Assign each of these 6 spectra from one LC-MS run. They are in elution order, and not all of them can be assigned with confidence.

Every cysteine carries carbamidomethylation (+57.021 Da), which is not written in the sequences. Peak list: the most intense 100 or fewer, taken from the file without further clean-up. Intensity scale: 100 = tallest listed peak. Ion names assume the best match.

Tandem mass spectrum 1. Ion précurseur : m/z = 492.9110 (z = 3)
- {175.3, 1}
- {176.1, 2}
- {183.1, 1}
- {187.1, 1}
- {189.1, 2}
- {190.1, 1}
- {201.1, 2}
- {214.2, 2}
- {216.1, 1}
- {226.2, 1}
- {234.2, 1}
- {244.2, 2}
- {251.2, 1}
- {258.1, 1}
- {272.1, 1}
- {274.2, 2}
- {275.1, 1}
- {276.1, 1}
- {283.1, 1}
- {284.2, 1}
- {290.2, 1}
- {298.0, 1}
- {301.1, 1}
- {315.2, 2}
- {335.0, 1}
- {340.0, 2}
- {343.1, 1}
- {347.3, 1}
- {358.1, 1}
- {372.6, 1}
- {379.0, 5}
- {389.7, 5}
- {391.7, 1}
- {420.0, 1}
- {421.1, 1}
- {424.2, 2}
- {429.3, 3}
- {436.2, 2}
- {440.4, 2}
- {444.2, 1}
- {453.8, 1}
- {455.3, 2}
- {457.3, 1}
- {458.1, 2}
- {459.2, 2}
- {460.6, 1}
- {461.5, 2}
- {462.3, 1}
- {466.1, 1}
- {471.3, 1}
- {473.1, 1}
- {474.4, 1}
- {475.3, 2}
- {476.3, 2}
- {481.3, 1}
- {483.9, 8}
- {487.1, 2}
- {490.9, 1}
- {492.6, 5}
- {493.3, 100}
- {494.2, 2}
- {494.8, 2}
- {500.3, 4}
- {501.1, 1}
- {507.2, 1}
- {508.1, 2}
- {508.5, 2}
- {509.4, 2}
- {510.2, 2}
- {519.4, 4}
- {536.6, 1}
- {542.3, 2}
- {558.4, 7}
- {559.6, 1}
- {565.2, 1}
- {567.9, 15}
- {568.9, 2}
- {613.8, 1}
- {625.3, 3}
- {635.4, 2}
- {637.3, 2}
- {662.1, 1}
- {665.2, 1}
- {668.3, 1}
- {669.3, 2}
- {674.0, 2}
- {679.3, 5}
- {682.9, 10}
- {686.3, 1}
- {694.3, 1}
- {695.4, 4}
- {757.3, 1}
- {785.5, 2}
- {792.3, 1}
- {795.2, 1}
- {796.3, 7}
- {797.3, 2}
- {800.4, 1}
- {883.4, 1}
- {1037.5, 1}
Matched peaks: y2 +VR at 274.2; y4 +PE at 500.3; y5 +H at 637.3; y8++ +GSQ at 455.3; y9++ +A at 490.9; y10 +G at 1037.5; y10++ at 519.4; y11++ +P at 567.9; y11+++ at 379.0; b3 +AAA at 214.2; b4 +E at 343.1; b8 at 625.3; a4 at 315.2; precursor-H2O+++ at 487.1
Interpretation: AAAEPGAGSQHPEVR, near certain, 99%
Mods: none
Monoisotopic mass: 1475.7117 Da
Precursor error: -0.4 ppm
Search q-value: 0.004
Protein: DNA replication licensing factor MCM6 (Mcm6, P97311)
Observed mass: 1475.711 Da

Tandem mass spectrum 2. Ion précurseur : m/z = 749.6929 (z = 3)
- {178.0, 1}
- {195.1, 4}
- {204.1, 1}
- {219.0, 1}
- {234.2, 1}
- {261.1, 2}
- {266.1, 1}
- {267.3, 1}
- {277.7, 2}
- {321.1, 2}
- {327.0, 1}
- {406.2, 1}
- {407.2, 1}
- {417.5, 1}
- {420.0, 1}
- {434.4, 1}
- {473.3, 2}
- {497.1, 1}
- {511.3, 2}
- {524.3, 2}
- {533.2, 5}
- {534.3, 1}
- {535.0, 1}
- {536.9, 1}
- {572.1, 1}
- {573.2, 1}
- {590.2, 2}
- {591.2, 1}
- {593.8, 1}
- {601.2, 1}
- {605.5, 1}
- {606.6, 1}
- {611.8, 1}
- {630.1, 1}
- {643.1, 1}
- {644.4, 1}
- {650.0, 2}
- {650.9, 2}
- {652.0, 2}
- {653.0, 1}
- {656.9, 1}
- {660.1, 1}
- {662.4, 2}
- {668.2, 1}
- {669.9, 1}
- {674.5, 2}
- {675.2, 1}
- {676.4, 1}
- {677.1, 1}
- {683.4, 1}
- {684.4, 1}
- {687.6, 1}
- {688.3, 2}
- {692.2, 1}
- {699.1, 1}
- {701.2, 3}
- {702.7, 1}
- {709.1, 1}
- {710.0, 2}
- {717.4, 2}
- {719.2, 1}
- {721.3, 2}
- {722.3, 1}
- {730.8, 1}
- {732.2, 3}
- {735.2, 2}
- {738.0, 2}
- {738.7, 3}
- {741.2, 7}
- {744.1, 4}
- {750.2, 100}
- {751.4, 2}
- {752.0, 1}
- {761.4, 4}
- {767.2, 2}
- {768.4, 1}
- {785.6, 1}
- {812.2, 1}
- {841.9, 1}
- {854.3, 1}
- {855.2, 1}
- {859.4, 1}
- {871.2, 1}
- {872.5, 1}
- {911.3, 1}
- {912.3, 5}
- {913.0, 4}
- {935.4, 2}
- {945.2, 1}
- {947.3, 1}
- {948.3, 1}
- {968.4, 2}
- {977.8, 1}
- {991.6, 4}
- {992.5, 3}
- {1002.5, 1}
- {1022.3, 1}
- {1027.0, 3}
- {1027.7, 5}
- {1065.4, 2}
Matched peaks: none made
Interpretation: no peptide assigned
Observed mass: 2246.057 Da

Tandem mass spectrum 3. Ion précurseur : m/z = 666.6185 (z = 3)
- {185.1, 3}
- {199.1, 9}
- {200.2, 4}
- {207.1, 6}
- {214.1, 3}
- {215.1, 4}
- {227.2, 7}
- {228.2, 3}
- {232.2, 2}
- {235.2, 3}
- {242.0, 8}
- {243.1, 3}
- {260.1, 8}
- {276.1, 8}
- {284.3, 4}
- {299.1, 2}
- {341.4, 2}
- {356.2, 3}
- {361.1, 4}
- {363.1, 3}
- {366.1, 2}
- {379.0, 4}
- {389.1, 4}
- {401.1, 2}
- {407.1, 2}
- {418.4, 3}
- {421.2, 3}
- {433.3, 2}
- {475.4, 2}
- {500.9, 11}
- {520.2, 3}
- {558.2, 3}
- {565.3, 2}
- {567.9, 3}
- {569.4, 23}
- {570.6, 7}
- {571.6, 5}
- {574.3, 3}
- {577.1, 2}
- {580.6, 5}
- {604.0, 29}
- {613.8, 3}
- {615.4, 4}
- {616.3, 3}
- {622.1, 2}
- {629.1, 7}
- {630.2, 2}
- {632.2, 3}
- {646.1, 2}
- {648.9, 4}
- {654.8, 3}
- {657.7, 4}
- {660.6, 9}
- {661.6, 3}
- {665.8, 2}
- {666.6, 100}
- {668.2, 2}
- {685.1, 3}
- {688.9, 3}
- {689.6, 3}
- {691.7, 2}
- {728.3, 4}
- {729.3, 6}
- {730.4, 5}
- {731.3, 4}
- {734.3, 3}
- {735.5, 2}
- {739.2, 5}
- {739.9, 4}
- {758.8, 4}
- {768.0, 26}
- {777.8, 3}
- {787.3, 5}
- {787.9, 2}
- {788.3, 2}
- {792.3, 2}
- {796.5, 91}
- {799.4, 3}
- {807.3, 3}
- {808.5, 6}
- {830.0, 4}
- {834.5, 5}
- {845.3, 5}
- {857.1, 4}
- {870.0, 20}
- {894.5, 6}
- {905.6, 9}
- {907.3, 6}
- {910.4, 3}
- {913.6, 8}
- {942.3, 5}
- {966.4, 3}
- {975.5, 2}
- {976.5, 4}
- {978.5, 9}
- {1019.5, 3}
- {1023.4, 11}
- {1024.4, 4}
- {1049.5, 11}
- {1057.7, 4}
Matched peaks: y3 +PER at 401.1; y5 +PA at 569.4; y8++ +CRD at 500.9; y13++ at 768.0; y14++ +G at 796.5; y15++ +F at 870.0; y16++ +S at 913.6; b3 +N[Deamidated]GS at 260.1; b3-H2O at 242.0; precursor-H2O+++ at 660.6
Interpretation: N[Deamidated]GSFGGTFNDCRDPAPER, very likely, 90%
Mods: deamidation on N1
Monoisotopic mass: 1996.8334 Da
Precursor error: +0.2 ppm
Protein: A-kinase anchor protein 8 (Akap8, Q9DBR0)
Observed mass: 1996.834 Da

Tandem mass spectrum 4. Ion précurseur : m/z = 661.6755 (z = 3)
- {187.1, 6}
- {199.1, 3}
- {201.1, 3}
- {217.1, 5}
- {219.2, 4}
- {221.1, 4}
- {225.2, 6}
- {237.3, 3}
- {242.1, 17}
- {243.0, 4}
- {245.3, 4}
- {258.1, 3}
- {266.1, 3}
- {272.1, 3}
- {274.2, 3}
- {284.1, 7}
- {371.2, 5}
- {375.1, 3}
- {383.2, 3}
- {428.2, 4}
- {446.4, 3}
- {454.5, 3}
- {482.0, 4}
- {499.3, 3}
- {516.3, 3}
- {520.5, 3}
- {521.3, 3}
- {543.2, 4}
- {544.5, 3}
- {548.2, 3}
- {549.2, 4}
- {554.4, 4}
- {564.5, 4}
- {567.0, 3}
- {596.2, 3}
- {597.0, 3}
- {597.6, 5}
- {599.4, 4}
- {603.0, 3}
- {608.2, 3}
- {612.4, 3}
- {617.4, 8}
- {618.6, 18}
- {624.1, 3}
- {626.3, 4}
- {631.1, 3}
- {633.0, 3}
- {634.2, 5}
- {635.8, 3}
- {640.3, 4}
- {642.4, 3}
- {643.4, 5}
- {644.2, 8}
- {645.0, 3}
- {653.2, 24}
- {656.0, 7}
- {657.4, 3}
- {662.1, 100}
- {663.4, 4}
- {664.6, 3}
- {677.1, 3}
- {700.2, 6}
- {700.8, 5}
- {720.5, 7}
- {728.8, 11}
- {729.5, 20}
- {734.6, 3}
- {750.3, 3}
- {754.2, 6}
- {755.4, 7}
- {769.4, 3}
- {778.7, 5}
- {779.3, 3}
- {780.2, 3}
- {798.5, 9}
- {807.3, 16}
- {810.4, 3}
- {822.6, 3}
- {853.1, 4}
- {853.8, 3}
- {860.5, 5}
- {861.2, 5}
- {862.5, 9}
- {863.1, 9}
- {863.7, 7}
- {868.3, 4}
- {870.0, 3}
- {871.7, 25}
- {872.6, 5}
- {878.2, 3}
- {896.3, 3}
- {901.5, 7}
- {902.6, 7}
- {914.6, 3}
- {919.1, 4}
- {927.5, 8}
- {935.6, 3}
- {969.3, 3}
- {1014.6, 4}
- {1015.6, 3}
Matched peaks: y2 +HK at 284.1; y3 +V at 383.2; y5 +SF at 617.4; y6 +H at 754.2; y7 +F at 901.5; y8 +L at 1014.6; y11++ +GN[Deamidated]V at 643.4; y13++ +GN at 728.8; y14++ +V at 778.7; y15++ +G at 807.3; y16++ +E at 871.7; y17++ +Q at 935.6; b2 +IQ at 242.1; b3 +E at 371.2; b4 +G at 428.2; b8 at 755.4; b17++ at 919.1; y8 iso1 at 1015.6
Interpretation: IQEGVGNGN[Deamidated]VLFHSFVHK, toss-up, 50%; alternatively IQEGVGN[Deamidated]GNVLFHSFVHK, toss-up, 45%
The site of the modification is ambiguous.
Protein: Suppressor of SWI4 1 homolog (Ppan, Q91YU8)
Observed mass: 1982.005 Da

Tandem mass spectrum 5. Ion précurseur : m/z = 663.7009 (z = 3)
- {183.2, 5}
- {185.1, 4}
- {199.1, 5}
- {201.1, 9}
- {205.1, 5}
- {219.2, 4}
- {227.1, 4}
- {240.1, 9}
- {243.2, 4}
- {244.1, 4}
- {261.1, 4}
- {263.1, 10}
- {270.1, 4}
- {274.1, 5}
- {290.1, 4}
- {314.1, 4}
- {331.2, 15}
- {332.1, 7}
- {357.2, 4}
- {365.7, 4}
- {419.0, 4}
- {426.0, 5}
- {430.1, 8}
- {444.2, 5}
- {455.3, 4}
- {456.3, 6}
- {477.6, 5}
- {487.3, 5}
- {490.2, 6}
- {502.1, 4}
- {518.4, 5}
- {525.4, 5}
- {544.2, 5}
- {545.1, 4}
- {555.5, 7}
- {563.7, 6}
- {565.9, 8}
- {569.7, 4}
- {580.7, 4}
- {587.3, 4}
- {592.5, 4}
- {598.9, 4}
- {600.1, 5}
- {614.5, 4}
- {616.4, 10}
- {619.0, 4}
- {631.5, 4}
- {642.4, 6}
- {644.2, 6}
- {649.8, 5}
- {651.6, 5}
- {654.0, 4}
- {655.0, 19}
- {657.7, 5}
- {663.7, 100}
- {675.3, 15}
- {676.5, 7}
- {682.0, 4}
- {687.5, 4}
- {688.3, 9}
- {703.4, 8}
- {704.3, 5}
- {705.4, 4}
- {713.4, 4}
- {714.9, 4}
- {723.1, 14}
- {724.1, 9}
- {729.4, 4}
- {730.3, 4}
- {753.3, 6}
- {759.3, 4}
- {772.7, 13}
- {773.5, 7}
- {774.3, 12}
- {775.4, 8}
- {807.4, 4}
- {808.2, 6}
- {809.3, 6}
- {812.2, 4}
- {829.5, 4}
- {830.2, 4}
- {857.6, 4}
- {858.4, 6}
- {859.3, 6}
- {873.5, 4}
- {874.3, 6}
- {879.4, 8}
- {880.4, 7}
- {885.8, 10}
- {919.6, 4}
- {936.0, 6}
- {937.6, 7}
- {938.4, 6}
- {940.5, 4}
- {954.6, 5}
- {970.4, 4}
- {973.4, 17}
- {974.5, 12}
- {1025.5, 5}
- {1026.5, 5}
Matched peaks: y7 at 675.3; y8 +V at 774.3; y11++ +DLQ at 565.9; b3 +RSI at 357.2; b4 +V at 456.3; b5 +C at 616.4; b6 +L at 729.4; b7 +E at 858.4; b8 +D at 973.4; b8++ at 487.3; y7 iso1 at 676.5; y8 iso1 at 775.4; b8 iso1 at 974.5
Interpretation: RSIVCLEDLQVGTVLTGK at M+1, near certain, 99%
Mods: only the fixed ones
Monoisotopic mass: 1987.0772 Da
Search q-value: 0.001
Protein: S1 RNA-binding domain-containing protein 1 (Srbd1, Q497V5)
Observed mass: 1988.081 Da (M+1 peak)

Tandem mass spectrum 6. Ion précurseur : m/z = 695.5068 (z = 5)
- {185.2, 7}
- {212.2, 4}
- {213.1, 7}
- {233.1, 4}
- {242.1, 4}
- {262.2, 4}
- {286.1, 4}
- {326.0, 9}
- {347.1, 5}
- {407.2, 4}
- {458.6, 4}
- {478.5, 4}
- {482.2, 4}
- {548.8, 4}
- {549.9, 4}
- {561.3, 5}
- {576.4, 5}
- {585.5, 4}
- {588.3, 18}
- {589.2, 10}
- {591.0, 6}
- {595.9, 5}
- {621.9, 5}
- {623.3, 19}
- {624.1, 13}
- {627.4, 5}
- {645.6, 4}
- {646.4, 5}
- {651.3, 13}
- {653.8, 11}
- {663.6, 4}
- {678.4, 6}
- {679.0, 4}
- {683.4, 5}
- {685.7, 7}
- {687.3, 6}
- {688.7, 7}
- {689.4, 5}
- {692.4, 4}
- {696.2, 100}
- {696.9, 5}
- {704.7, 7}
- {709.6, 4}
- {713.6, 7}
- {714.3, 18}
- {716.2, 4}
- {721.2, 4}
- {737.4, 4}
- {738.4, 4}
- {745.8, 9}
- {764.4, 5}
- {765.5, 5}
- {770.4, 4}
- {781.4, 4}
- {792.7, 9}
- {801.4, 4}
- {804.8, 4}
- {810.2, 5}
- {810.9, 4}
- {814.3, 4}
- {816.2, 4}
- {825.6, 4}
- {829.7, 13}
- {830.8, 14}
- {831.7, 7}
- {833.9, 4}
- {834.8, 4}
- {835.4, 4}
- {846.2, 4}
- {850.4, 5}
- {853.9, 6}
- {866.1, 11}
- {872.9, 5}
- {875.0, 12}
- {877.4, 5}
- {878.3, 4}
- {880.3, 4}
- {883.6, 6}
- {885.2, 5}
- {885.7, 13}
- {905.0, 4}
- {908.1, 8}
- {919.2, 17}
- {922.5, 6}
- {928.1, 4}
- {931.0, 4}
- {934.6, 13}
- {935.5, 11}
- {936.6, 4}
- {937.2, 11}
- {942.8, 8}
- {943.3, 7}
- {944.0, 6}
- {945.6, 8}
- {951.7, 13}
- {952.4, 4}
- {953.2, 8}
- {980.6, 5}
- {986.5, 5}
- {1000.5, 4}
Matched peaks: none made
Interpretation: none found
Observed mass: 3472.498 Da

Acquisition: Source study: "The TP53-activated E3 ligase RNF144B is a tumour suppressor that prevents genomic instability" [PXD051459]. The sample was prepared from Mus musculus. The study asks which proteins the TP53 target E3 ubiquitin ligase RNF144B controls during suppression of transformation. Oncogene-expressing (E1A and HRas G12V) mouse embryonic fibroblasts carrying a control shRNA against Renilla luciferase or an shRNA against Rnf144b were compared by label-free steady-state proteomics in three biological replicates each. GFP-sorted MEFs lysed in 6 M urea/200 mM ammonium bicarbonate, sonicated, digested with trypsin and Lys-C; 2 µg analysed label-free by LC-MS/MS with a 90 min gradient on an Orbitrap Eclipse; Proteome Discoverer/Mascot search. Sample details: material: oncogene-expressing (E1A, HRas G12V) mouse embryonic fibroblasts; genotype: Rnf144b knockdown (shRNA); medium: DMEM with 10% FBS. The proteins had been digested by trypsin. Instrument and fragmentation method: Orbitrap Eclipse, HCD. Fragment masses are of low resolution, good to about 0.5 m/z.